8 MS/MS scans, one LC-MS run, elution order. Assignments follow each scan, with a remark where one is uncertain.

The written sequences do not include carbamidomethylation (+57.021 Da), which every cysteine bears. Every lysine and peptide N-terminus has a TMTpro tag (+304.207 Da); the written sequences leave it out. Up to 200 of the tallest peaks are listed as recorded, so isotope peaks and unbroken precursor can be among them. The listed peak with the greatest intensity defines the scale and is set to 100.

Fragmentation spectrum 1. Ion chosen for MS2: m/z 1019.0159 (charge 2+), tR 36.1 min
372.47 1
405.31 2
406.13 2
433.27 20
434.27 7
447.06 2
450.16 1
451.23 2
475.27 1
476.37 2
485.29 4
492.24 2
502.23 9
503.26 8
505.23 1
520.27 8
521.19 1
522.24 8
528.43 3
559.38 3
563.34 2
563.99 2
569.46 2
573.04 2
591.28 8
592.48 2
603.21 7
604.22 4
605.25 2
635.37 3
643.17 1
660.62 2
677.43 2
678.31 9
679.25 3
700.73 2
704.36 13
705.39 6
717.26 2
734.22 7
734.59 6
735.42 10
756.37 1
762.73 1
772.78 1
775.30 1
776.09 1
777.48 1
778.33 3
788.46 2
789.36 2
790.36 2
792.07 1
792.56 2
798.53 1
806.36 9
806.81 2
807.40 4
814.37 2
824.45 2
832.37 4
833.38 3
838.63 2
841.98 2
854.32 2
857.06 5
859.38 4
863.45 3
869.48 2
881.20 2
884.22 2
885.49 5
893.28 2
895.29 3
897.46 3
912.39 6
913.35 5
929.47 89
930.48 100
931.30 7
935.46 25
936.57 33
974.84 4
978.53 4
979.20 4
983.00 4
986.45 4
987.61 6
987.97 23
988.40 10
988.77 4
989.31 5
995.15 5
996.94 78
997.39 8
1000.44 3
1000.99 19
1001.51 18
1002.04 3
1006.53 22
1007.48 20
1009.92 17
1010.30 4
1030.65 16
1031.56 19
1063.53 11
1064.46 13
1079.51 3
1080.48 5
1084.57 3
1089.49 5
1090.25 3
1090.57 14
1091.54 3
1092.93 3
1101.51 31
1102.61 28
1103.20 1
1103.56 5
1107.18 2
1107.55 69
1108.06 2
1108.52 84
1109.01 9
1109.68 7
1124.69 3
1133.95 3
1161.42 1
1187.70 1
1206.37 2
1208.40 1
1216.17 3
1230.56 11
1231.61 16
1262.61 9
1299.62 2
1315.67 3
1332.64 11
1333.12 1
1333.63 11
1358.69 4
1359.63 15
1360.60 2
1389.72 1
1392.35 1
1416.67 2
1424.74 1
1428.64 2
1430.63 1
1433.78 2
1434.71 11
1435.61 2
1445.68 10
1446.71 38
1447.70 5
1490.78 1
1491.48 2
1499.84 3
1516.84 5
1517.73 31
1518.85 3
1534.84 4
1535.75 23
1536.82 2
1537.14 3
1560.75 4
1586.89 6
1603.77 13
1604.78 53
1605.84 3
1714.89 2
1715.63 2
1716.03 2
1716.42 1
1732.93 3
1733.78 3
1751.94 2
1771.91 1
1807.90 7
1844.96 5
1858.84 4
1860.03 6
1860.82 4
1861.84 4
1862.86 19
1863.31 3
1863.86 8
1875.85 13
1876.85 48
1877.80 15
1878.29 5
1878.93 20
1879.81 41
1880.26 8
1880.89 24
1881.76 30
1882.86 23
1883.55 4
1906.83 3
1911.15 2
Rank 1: QSASQEATPGATTPTER selected as M+1
Assignment confidence: very high, 99%
Fragment matches: [(929.47, "y9"), (1107.55, "b8"), (1101.51, "y11"), (1517.73, "b13-NH3"), (935.46, "b6"), (1006.53, "b7"), (433.27, "b1"), (1030.65, "y10"), (1090.57, "b8-NH3"), (704.36, "y6"), (1603.77, "y16"), (1230.56, "y12"), (1332.64, "b11"), (1445.68, "y14"), (988.40, "b7-H2O"), (678.31, "b4"), (502.23, "y4"), (806.36, "b5"), (591.28, "b3"), (520.27, "b2"), (434.27, "b1 13C"), (603.21, "y5"), (912.39, "y9-NH3"), (705.39, "y6 13C"), (913.35, "y9-NH3 13C"), (1089.49, "b8-H2O"), (1844.96, "b16-NH3"), (832.37, "y8"), (978.53, "a7"), (1358.69, "y13"), (485.29, "y4-NH3"), (1534.84, "b13"), (1084.57, "y11-NH3"), (1732.93, "b15"), (1733.78, "b15 13C"), (679.25, "b4 13C"), (1315.67, "b11-NH3"), (1518.85, "b13-NH3 13C"), (1091.54, "b8-NH3 13C"), (788.46, "b5-H2O"), (1433.78, "b12"), (1428.64, "y14-NH3"), (1416.67, "b12-NH3"), (521.19, "b2 13C")]

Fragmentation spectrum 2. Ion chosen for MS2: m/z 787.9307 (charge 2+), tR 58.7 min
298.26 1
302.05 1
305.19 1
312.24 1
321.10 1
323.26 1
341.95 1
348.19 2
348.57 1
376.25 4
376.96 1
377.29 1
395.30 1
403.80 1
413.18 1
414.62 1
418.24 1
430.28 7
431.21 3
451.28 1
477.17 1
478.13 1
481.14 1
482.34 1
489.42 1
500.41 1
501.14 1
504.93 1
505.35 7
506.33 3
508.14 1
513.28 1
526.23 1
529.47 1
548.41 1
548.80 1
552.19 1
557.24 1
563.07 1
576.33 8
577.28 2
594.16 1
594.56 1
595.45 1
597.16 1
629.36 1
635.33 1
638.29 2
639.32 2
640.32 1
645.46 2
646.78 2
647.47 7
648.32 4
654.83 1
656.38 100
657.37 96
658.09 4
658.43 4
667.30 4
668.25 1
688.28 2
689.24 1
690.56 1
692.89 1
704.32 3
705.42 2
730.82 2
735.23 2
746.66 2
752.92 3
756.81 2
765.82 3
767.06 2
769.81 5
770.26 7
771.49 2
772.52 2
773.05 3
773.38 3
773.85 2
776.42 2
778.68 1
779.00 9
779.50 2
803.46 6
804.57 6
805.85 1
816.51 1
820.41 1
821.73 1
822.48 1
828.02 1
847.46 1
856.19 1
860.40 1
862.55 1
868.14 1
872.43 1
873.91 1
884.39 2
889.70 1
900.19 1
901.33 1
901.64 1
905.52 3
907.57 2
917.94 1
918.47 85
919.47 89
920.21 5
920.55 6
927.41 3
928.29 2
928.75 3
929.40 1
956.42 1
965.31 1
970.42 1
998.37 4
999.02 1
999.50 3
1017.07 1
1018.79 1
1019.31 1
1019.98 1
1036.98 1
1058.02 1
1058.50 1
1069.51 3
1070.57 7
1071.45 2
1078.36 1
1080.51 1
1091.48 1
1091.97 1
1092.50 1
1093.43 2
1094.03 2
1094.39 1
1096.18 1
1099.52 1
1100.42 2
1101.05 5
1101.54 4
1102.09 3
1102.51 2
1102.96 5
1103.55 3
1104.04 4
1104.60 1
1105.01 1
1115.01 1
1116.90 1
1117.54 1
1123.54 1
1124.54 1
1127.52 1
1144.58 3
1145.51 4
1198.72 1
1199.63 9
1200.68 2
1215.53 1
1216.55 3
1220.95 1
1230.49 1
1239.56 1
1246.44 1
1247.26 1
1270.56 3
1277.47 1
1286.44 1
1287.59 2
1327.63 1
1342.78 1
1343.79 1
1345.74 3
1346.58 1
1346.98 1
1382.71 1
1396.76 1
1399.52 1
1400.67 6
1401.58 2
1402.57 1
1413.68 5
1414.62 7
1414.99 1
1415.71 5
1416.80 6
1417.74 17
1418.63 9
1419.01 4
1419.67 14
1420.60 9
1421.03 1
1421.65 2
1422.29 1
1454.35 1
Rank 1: AEAAGVDPEAALR selected as M+1
Assignment confidence: very high, 99%
Fragment matches: [(656.38, "y6"), (918.47, "b7"), (576.33, "b3"), (505.35, "b2"), (647.47, "b4"), (430.28, "y4"), (803.46, "b6"), (376.25, "b1"), (927.41, "y9"), (506.33, "b2 13C"), (1069.51, "y11"), (704.32, "b5"), (431.21, "y4 13C"), (1144.58, "b9"), (928.29, "y9 13C"), (348.19, "a1"), (639.32, "y6-NH3"), (577.28, "b3 13C")]

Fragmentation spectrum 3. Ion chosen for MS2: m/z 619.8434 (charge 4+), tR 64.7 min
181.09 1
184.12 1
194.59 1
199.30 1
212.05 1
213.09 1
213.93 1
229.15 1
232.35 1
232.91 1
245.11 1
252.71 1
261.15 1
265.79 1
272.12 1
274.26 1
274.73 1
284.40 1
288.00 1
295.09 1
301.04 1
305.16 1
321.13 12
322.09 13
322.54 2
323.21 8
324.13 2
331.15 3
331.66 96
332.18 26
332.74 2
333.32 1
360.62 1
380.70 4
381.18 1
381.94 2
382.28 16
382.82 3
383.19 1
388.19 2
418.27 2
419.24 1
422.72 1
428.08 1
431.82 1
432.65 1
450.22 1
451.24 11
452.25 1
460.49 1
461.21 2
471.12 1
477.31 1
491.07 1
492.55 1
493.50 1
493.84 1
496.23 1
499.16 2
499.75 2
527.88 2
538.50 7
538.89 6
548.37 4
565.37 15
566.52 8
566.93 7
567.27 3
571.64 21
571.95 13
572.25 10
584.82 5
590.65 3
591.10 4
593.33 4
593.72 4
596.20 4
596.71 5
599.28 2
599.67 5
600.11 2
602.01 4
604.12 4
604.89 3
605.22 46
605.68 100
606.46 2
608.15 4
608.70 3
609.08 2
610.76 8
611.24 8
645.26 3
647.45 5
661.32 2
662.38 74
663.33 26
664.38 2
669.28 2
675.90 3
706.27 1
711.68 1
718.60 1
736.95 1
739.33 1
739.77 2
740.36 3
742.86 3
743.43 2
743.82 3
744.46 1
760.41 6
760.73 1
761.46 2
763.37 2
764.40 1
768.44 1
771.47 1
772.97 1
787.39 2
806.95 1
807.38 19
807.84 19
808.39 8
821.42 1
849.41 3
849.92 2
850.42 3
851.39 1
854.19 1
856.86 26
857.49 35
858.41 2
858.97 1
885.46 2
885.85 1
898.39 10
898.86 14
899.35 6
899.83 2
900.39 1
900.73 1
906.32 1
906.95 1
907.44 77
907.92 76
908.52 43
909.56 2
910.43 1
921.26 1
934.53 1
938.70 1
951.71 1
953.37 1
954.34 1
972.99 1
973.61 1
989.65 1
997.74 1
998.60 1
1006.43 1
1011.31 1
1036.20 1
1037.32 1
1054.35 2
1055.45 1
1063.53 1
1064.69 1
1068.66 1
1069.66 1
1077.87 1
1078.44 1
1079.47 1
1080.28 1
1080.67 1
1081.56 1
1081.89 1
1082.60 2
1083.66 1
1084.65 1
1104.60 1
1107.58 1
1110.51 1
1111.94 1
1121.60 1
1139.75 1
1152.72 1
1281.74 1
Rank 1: QDVIPGHTNAFEVTPNK selected as M+1
Assignment confidence: very high, 99%
Fragment matches: [(605.68, "y8²⁺"), (331.66, "y3²⁺"), (907.44, "b14²⁺"), (662.38, "y3"), (857.49, "b5"), (856.86, "b13²⁺"), (663.33, "y3 13C"), (807.84, "b12²⁺"), (382.28, "y4²⁺"), (565.37, "y2"), (451.24, "y1"), (898.39, "b14-H2O²⁺"), (610.76, "y14³⁺"), (760.41, "b4"), (647.45, "b3"), (742.86, "b11²⁺"), (452.25, "y1 13C")]

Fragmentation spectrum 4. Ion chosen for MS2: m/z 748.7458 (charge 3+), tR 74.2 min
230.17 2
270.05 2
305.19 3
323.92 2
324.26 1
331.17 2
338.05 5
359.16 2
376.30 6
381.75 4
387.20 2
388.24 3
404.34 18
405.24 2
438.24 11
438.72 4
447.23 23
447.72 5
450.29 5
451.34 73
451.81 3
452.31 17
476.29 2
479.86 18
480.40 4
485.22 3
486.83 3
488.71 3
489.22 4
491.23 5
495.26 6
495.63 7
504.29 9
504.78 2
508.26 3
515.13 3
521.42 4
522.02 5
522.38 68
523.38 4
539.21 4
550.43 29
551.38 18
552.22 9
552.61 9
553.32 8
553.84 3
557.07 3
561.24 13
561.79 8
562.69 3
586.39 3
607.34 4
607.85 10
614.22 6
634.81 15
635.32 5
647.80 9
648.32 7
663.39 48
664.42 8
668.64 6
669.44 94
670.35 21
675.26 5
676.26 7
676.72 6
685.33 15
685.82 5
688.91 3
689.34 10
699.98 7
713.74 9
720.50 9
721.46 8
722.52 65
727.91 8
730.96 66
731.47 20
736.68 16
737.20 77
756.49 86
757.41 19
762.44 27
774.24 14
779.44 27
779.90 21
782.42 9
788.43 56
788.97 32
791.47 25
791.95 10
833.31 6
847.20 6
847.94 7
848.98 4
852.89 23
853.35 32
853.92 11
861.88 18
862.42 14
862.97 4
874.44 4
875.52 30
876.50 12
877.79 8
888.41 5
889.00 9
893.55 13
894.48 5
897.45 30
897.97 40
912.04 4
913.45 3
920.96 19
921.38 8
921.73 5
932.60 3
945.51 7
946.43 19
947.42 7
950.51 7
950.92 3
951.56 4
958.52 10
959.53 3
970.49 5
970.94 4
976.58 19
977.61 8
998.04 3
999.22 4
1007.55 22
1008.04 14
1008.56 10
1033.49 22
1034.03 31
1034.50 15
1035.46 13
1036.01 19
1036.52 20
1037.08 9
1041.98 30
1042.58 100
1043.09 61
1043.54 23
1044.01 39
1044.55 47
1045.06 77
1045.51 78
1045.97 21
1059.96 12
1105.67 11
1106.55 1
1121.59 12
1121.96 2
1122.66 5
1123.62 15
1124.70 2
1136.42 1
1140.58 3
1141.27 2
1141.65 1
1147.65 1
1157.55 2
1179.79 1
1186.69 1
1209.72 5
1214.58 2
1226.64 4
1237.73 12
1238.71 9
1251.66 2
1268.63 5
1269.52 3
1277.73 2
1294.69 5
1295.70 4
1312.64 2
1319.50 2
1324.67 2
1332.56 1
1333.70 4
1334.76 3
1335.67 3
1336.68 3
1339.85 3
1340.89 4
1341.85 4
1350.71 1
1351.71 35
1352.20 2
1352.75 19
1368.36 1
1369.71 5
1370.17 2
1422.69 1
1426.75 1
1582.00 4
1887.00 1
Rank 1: VSGDVLTFNGGHSFAK
Assignment confidence: very high, 99%
Fragment matches: [(669.44, "y3"), (756.49, "y4"), (451.34, "y1"), (522.38, "y2"), (788.43, "b13²⁺"), (663.39, "b4"), (1351.71, "b11"), (875.52, "b6"), (897.45, "b15²⁺"), (762.44, "b5"), (779.44, "b13-H2O²⁺"), (791.47, "y12²⁺"), (447.23, "y5²⁺"), (1007.55, "y7"), (670.35, "y3 13C"), (920.96, "y15²⁺"), (976.58, "b7"), (757.41, "y4 13C"), (404.34, "b1"), (861.88, "b14²⁺"), (1123.62, "b8"), (685.33, "y10²⁺"), (634.81, "y9²⁺"), (561.24, "y8²⁺"), (893.55, "y5"), (1237.73, "b9"), (1121.59, "y8"), (1105.67, "b8-H2O"), (958.52, "b7-H2O"), (504.29, "y7²⁺ or y2-H2O"), (1238.71, "b9 13C"), (782.42, "y12-H2O²⁺"), (647.80, "b10²⁺"), (877.79, "y14²⁺"), (664.42, "b4 13C"), (977.61, "b7 13C"), (950.51, "y6"), (376.30, "a1"), (1369.71, "y10"), (1268.63, "y9"), (1294.69, "b10"), (894.48, "y5 13C"), (1295.70, "b10 13C"), (523.38, "y2 13C"), (1333.70, "b11-H2O"), (1582.00, "y12"), (932.60, "y6-H2O"), (1334.76, "b11-H2O 13C"), (959.53, "b7-H2O 13C"), (1269.52, "y9 13C"), (405.24, "b1 13C"), (1124.70, "b8 13C"), (1106.55, "b8-H2O 13C")]

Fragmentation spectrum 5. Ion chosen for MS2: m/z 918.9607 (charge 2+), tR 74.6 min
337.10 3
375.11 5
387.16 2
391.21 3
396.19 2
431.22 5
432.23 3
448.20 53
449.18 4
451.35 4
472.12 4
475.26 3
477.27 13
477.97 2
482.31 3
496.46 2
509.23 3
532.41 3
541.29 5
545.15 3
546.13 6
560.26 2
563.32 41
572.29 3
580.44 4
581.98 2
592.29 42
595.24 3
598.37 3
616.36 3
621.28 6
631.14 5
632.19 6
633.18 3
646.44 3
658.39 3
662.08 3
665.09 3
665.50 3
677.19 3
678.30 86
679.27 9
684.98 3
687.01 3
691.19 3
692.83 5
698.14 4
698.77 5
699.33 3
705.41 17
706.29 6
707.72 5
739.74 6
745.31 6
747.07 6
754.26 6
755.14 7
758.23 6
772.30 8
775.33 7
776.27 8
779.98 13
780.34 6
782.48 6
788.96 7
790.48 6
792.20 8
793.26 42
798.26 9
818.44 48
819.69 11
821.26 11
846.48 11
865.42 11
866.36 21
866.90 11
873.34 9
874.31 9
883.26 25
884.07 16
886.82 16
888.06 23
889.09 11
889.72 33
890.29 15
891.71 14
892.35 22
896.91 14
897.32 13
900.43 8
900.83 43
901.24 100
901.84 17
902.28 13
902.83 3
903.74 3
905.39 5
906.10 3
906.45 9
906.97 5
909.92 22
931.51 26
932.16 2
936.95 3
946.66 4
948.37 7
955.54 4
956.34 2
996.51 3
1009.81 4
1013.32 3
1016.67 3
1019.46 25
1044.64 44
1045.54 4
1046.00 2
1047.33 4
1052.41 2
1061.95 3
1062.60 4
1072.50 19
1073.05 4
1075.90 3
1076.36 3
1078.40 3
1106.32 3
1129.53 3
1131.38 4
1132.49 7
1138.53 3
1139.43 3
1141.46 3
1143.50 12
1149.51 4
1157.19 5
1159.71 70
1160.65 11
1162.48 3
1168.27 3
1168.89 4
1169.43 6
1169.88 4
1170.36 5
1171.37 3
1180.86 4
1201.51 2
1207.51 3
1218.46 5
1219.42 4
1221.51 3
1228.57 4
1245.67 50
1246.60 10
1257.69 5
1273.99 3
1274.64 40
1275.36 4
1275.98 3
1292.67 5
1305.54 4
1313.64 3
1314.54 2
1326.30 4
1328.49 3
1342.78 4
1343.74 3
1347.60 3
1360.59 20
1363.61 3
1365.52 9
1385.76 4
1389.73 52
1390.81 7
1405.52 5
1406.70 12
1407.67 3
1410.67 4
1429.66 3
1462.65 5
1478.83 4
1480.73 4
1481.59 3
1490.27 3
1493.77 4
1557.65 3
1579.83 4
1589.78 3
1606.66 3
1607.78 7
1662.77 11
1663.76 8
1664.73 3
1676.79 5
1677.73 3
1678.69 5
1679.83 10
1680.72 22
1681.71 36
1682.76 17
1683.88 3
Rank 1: GDDLIILN(deam)DDGSER
Assignment confidence: very high, 99%
Fragment matches: [(678.30, "y6"), (1159.71, "b8"), (448.20, "y4"), (1389.73, "b10"), (1245.67, "y11"), (818.44, "b5"), (1044.64, "b7"), (793.26, "y7"), (592.29, "b3"), (563.32, "y5"), (1274.64, "b9"), (931.51, "b6"), (1019.46, "y9"), (909.92, "prec-H2O²⁺"), (1360.59, "y12"), (705.41, "b4"), (477.27, "b2"), (1160.65, "b8 13C"), (1662.77, "b13"), (1246.60, "y11 13C"), (679.27, "y6 13C"), (906.45, "y8"), (1663.76, "b13 13C"), (776.27, "y7-NH3"), (775.33, "y7-H2O"), (1390.81, "b10 13C"), (790.48, "a5"), (706.29, "b4 13C"), (1257.69, "b9-NH3"), (431.22, "y4-NH3"), (1045.54, "b7 13C"), (1228.57, "y11-NH3"), (1429.66, "b11-NH3"), (391.21, "y3")]

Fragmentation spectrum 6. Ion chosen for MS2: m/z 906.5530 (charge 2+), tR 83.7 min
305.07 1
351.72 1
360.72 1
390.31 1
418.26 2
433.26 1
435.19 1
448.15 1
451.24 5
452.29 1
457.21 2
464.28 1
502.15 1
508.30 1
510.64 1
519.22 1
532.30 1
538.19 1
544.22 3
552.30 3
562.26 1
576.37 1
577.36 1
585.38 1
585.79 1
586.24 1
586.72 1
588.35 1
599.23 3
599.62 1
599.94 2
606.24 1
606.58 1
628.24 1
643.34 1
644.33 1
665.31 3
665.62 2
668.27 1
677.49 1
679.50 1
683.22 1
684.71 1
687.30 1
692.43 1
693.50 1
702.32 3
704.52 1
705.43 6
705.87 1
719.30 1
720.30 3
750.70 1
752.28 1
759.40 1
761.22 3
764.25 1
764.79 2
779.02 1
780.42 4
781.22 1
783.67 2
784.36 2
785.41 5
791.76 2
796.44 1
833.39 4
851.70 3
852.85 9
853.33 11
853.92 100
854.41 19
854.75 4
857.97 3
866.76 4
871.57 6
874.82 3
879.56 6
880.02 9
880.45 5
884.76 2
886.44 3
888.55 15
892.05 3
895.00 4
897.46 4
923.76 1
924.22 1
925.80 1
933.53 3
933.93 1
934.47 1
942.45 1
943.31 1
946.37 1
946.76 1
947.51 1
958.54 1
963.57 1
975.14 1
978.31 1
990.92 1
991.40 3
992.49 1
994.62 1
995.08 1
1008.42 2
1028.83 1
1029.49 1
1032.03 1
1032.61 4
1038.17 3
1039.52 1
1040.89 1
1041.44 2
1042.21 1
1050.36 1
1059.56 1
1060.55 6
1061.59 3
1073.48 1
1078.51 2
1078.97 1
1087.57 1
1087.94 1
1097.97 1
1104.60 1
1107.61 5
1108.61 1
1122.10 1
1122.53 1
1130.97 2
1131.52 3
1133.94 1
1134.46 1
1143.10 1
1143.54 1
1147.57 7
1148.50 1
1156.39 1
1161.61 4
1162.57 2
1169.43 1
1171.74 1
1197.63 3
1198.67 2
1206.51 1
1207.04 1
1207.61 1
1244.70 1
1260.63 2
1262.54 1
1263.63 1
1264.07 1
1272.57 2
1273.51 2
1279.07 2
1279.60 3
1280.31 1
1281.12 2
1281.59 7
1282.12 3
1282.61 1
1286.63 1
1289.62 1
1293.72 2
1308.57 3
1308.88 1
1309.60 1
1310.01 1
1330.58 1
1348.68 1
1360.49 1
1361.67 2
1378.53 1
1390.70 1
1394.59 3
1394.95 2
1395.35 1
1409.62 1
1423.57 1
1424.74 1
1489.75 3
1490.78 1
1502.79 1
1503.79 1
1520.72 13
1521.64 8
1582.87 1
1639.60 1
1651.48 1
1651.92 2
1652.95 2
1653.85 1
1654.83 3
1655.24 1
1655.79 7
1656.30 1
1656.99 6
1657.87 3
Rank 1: LTSVVEVDITK
Assignment confidence: high, 90%
Fragment matches: [(1147.57, "b8"), (705.43, "b4"), (879.56, "y5"), (1107.61, "y7"), (451.24, "y1"), (1032.61, "b7"), (780.42, "y4"), (552.30, "y2"), (933.53, "b6"), (665.31, "y3"), (1293.72, "y9"), (452.29, "y1 13C"), (1148.50, "b8 13C"), (1108.61, "y7 13C")]

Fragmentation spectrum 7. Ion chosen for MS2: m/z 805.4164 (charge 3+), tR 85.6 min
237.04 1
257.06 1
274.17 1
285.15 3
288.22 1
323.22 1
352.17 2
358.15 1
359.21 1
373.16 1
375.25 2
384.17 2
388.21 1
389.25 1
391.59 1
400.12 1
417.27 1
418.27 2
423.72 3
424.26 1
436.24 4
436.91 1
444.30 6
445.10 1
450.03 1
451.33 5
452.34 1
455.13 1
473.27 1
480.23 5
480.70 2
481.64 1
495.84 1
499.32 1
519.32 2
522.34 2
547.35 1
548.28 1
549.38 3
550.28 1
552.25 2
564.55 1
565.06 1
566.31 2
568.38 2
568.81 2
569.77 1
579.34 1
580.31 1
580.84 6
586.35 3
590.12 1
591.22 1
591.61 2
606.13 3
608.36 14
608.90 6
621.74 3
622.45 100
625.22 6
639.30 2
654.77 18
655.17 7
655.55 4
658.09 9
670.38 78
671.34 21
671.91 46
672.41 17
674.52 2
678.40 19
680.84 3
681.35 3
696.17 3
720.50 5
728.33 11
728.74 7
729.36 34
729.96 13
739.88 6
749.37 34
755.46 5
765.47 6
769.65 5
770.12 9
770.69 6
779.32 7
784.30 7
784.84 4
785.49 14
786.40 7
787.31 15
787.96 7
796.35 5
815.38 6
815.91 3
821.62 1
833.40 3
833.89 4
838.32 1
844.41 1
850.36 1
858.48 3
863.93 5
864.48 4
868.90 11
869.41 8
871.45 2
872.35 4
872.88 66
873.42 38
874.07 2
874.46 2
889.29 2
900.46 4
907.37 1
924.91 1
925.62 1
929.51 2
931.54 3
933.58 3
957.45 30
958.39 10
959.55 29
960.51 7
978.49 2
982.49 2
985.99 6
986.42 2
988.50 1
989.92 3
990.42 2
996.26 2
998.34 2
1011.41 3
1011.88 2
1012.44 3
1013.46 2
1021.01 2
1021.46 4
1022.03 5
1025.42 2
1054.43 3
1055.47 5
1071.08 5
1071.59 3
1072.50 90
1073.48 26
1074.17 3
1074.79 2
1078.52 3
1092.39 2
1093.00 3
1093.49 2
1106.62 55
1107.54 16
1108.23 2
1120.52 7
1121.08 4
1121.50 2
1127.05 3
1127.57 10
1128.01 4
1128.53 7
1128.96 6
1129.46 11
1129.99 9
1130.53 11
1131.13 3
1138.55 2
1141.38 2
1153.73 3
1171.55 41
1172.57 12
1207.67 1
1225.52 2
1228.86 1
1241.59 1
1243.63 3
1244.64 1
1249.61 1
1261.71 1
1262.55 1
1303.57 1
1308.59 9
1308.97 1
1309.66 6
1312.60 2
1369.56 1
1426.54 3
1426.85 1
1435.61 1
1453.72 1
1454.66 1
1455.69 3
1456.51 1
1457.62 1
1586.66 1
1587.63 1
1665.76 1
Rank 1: MIEAPIFHVN(deam)GDDPEAVVR
Assignment confidence: very high, 99%
Fragment matches: [(622.45, "b8²⁺"), (1072.50, "y10"), (670.38, "y6"), (872.88, "b13²⁺"), (1106.62, "b7"), (671.91, "b9²⁺"), (1171.55, "y11"), (729.36, "b10²⁺"), (749.37, "b4"), (957.45, "y9"), (959.55, "b6"), (1073.48, "y10 13C"), (671.34, "y6 13C"), (678.40, "b3"), (654.77, "y12²⁺"), (1107.54, "b7 13C"), (785.49, "y7"), (1172.57, "y11 13C"), (868.90, "y16²⁺"), (728.33, "y13²⁺"), (958.39, "y9 13C"), (1308.59, "y12"), (960.51, "b6 13C"), (1120.52, "b18²⁺"), (786.40, "y7 13C"), (985.99, "b15²⁺"), (815.38, "b12²⁺"), (444.30, "y4"), (1071.08, "b17²⁺"), (784.84, "y14²⁺"), (436.24, "b1"), (1021.46, "b16²⁺"), (900.46, "y8"), (1243.63, "b8"), (586.35, "y11²⁺"), (1455.69, "y13"), (833.40, "y15²⁺"), (933.58, "y17²⁺"), (549.38, "b2"), (550.28, "b2 13C"), (445.10, "y4 13C"), (1244.64, "b8 13C"), (1456.51, "y13 13C")]

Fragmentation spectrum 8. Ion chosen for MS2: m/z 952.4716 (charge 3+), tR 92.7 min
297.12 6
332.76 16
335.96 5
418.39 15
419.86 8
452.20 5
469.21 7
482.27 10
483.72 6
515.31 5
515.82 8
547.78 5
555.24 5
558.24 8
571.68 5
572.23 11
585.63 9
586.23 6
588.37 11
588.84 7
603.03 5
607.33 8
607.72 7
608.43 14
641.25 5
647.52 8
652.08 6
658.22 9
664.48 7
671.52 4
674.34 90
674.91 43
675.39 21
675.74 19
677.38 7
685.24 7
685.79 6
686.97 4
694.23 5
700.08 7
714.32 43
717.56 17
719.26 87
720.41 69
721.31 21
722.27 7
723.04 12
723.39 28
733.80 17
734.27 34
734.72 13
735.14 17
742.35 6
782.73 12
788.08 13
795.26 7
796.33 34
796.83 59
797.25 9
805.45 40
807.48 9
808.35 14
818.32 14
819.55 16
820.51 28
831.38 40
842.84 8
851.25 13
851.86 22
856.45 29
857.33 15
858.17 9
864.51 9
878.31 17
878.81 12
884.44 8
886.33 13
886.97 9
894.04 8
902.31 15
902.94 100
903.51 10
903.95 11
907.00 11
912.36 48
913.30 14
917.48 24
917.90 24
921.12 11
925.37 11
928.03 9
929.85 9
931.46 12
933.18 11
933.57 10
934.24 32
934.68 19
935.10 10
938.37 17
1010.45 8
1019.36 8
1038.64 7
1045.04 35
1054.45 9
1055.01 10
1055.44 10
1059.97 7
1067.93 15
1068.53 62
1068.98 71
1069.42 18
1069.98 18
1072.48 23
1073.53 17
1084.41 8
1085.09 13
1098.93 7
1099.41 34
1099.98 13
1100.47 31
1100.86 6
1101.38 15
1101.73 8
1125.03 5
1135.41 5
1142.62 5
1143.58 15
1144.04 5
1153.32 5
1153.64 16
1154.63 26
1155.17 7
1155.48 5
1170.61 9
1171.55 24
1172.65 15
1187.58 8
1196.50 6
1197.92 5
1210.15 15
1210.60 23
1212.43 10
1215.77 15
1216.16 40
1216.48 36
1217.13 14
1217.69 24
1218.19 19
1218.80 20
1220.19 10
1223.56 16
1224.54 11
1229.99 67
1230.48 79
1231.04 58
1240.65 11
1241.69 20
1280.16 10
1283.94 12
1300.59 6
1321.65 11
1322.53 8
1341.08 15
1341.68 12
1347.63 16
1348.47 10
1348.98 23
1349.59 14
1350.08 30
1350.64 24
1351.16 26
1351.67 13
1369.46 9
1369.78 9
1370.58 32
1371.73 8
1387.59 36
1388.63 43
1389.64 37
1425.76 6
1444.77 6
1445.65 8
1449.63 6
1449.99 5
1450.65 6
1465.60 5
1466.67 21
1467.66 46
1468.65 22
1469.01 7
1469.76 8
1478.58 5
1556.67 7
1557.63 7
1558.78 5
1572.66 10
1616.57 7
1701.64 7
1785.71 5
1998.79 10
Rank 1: LGIETYGDSFPAQAGWHPWFN(deam)R selected as M+1
Assignment confidence: very low, 35%
Could also be: LGIETYGDSFPAQ(deam)AGWHPWFNR selected as M+1 (very low, 25%)
Fragment matches for the first candidate: [(1467.66, "y12"), (1387.59, "b10"), (734.27, "y12²⁺"), (1370.58, "y11"), (1171.55, "y9"), (1468.65, "y12 13C"), (717.56, "b4"), (1153.64, "b8"), (1172.65, "y9 13C"), (1067.93, "b17²⁺"), (418.39, "b1"), (818.32, "b5"), (851.25, "y14²⁺"), (1240.65, "b9"), (588.37, "b3"), (1371.73, "y11 13C"), (1038.64, "b7"), (1701.64, "y14"), (586.23, "y9²⁺"), (685.79, "y11²⁺"), (1450.65, "y12-NH3")]

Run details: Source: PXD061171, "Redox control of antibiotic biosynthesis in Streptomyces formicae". Sample species: Streptomyces formicae. Experimental condition: material: whole-cell biomass; medium: SFM agar; time: 5 days growth. Protease: trypsin. Tandem mass spectra were obtained on Orbitrap Eclipse by means of CID fragmentation. Fragment masses are of low resolution, good to about 0.5 m/z.